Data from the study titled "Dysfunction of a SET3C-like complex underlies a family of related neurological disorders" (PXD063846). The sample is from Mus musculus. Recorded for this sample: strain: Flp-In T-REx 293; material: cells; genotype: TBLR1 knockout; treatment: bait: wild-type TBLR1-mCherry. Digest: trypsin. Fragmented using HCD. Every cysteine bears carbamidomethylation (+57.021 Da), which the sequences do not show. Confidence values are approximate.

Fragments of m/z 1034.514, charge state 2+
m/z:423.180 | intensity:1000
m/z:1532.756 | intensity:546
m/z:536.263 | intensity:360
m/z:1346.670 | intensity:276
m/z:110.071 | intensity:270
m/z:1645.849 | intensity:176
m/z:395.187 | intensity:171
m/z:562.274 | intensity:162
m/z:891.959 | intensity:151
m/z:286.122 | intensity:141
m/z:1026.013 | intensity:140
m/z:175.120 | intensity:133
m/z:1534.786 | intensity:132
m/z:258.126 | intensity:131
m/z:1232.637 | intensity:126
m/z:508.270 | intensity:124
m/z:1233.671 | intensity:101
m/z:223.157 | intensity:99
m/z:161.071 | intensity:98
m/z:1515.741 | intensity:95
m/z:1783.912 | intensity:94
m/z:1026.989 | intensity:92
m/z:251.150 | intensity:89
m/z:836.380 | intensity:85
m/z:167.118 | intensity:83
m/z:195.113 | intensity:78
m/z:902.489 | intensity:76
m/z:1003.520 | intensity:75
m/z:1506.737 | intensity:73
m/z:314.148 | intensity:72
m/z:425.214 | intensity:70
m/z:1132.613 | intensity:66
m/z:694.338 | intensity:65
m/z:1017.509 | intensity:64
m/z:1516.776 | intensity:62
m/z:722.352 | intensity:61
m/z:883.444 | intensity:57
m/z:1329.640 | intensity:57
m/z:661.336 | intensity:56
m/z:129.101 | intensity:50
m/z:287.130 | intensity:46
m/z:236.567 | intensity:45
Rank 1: [Delta:H(2)C(2)]-CVHIWNTQTGALVHSYR
ID confidence: very likely
Modified residues: an acetaldehyde adduct on the N-terminus; Calculated monoisotopic mass: 2067.0109 Da; Matched intensity: 81%; Cleavages seen: 11 of 16; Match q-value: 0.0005; Protein match: F-box-like/WD repeat-containing protein TBL1XR1 (Tbl1xr1, Q8BHJ5); Location: 465-481; Species: Mus musculus; Measured neutral mass: 2067.013 Da; Residues whose order the peaks leave open: C1-V2, T7-Q8, G10-L12, S15-Y16
Labelled peaks:
| m/z | ion |
|---|---|
| 110.071 | immonium H |
| 175.120 | y1 |
| 223.157 | internal-HI-CO |
| 251.150 | internal-HI |
| 258.126 | a2 |
| 286.122 | b2 |
| 395.187 | a3 |
| 423.180 | b3 |
| 425.214 | y3 |
| 508.270 | a4 |
| 536.263 | b4 |
| 562.274 | y4 |
| 661.336 | y5 |
| 722.352 | b5 |
| 836.380 | b6 |
| 883.444 | y15-NH3^2 |
| 891.959 | y15^2 |
| 902.489 | y8 |
| 1003.520 | y9 |
| 1026.013 | parent-NH3^2 |
| 1232.637 | y11 |
| 1329.640 | y12-NH3 |
| 1346.670 | y12 |
| 1506.737 | b13 |
| 1515.741 | y13-NH3 |
| 1532.756 | y13 |
| 1645.849 | y14 |